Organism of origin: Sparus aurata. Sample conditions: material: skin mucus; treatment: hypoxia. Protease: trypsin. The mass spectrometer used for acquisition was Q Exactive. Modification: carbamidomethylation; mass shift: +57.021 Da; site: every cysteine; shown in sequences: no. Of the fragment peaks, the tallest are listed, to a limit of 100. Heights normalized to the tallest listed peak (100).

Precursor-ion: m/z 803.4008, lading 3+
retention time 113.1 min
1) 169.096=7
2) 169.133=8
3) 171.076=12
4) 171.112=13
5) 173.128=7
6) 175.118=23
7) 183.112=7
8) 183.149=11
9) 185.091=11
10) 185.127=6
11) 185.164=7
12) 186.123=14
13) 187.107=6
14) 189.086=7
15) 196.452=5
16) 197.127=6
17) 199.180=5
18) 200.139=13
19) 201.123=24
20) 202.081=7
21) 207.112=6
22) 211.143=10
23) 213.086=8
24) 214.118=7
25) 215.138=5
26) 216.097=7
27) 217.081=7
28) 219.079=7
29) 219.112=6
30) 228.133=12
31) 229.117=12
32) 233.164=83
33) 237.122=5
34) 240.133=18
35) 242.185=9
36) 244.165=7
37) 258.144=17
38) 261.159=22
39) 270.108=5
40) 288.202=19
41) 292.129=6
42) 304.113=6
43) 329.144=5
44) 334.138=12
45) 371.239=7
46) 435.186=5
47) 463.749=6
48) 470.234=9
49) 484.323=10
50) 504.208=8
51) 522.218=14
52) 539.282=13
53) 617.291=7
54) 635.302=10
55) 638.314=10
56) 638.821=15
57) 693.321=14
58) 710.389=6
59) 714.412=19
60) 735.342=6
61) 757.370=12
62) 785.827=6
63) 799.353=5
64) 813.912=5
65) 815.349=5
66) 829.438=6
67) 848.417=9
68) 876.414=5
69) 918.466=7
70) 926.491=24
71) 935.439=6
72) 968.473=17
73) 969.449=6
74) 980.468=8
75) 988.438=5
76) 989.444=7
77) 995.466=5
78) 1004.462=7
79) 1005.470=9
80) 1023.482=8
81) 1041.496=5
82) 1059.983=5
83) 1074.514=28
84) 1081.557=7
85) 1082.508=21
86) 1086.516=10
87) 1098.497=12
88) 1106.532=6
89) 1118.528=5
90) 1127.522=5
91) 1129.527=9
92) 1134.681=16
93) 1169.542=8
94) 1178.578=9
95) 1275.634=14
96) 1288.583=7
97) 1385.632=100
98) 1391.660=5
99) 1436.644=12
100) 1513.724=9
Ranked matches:
* FISTDFALKPSDCPDTELPVR: very strong
Molecular formula: C107H166N26O35S
Calculated mass: 2407.1730 Da
Precursor mass error: +3.2 ppm
Cleavages seen: 13 of 20
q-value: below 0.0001
Protein: Nardilysin convertase (NRDC, A0A671YTR9)
Protein's organism: Sparus aurata
Measured neutral mass: 2407.181 Da
Peak labels: {"1385.632": "y(12)+", "233.164": "a(2)+", "1074.514": "y(19)++", "926.491": "y(8)+", "175.118": "y(1)+", "261.159": "b(2)+", "714.412": "y(6)+", "186.123": "y(3)++", "693.321": "y(12)++", "757.370": "y(13)++", "334.138": "int. DFA", "484.323": "y(4)+", "1086.516": "y(9)+", "1513.724": "y(13)+", "980.468": "y(17)++", "371.239": "y(3)+", "1288.583": "y(11)+", "829.438": "y(7)+", "463.749": "y(8)++", "304.113": "int. STD", "435.186": "int. TDFA", "813.912": "y(14)++"}